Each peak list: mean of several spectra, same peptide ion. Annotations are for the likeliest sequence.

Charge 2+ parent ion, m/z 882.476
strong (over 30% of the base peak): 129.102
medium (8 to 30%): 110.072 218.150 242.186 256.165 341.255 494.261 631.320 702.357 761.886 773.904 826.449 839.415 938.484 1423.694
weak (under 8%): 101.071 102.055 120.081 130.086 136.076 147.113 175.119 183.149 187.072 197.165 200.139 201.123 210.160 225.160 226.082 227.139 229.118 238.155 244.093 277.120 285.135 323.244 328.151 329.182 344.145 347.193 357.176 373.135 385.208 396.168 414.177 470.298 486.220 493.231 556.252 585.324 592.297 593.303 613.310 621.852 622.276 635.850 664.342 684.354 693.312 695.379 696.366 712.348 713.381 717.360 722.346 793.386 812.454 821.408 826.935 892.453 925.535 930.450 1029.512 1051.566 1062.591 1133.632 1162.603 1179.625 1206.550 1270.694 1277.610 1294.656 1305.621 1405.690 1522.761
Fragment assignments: imm Q = 101.07, imm E = 102.06, imm H = 110.07, imm F = 120.08, y1-H2O = 129.10, y1-NH3 = 130.09, y1 = 147.11, y2-H2O = 200.14, y2-NH3 = 201.12, y2 = 218.15, b2-NH3 = 225.16, VE internal = 229.12, b2 = 242.19, DQ internal = 244.09, FE internal = 277.12, HF internal = 285.14, b3-H2O = 323.24, y3-H2O = 329.18, b3 = 341.26, VED internal = 344.15, y3 = 347.19, DQL internal = 357.18, EDQ internal = 373.14, HFE-H2O internal = 396.17, HFE internal = 414.18, b4 = 470.30, EDQL internal = 486.22, HAHF internal = 493.23, y4 = 494.26, b5 = 585.32, y5-H2O = 613.31, y5 = 631.32, b11++ = 635.85, y6 = 702.36, y12++ = 712.35, b6 = 713.38, y13++ = 761.89, b13++ = 773.90, y7-H2O = 821.41, y7 = 839.42, b8 = 925.54, y8 = 938.48, y9 = 1051.57, b9 = 1062.59, b10 = 1133.63, y10-NH3 = 1162.60, y10 = 1179.63, b11 = 1270.69, y11 = 1294.66, y12-H2O = 1405.69, y12 = 1423.69, y13 = 1522.76
Best match: IKVEDQLVHAHFEAK, 99%
Monoisotopic mass: 1762.9366 Da; Explained intensity: 78%; Backbone bonds with an ion: 13 of 14; Order not fixed by the main ion series: I1-K2

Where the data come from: This sample is of Escherichia coli origin. Fragmentation was done with HCD.